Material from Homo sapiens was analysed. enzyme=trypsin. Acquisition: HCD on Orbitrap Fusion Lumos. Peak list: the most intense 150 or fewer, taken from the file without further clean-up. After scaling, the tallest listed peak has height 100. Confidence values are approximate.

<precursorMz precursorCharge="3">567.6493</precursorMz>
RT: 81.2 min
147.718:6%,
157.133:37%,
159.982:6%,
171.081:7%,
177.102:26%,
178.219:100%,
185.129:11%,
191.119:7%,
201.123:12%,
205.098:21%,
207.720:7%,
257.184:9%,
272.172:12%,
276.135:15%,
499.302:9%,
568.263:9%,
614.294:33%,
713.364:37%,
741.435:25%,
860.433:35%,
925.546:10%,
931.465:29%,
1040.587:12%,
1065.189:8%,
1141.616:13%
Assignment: AIDLFTDAIK(gg)LNPR
Reliability: 0.99
Next best: none close
Modified residues: a diglycine remnant of ubiquitin on K10 | Theoretical neutral mass: 1699.9257 Da | Mass error: +0.2 ppm | Cleavages seen: 7 of 13 | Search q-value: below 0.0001 | Measured neutral mass: 1699.926 Da | Order taken from the database: A1-I2, D3-F5, A8-I9, L11-N12, P13-R14
Fragment assignments:
157.133  a2
741.435  y5
1141.616  y9
1040.587  y8
272.172  y2
185.129  b2
925.546  y7
499.302  y4
Apparently also in the isolation window: GFAFVYFER (2+, m/z 568.28): b2 205.098, b3 276.135, y4 614.294, y5 713.364, y6 860.433, y7 931.465